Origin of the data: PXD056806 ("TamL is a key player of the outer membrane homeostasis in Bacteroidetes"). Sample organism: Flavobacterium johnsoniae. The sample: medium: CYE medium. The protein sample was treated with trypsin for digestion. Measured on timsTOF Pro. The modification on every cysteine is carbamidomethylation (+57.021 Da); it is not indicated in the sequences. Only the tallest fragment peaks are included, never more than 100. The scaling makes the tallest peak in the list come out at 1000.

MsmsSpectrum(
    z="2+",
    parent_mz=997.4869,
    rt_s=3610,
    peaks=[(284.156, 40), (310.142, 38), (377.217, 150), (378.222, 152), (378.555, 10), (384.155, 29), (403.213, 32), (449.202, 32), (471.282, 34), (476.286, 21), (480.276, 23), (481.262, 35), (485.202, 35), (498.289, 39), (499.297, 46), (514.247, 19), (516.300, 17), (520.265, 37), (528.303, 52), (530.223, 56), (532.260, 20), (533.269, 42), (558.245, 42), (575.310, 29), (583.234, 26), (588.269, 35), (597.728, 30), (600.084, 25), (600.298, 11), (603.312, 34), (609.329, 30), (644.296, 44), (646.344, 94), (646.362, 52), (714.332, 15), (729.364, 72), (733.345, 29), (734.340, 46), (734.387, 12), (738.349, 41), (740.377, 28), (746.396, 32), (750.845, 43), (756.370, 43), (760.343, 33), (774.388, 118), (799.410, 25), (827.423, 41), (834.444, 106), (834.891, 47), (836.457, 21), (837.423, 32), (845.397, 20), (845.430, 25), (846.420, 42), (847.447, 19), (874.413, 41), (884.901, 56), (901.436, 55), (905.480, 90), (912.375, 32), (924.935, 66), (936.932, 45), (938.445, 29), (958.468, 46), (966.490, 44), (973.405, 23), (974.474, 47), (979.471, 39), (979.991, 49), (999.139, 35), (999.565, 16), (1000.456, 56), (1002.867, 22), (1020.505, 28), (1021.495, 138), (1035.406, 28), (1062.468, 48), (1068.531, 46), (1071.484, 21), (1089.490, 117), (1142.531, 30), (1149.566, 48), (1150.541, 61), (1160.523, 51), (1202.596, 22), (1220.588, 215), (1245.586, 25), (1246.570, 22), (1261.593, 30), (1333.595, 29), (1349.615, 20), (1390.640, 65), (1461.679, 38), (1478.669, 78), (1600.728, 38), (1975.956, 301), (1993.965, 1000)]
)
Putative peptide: LLTSTEEAEDATQEVMVK
Probability: 99%
PTMs: none
Molecular formula: C83H140N20O34S
Calculated monoisotopic mass: 1992.9562 Da
Precursor error: +1.6 ppm
Intensity explained: 43%
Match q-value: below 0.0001
Measured neutral mass: 1992.959 Da
Explained peaks:
- y_3, 377.217
- y_4, 476.286
- b_5-H2O, 498.289
- b_5, 516.300
- a_7, 746.396
- b_7-H2O, 756.370
- b_7, 774.388
- b_8-H2O, 827.423
- y_7, 834.444
- b_8, 845.430
- y_8, 905.480
- b_9, 974.474
- y_9, 1020.505
- b_10-H2O, 1071.484
- b_10, 1089.490
- b_11-H2O, 1142.531
- y_10, 1149.566
- b_11, 1160.523
- y_11-H2O, 1202.596
- y_11, 1220.588
- b_12, 1261.593
- y_12, 1349.615
- y_13, 1478.669
- b_15-NH3, 1600.728
- prec, 1993.965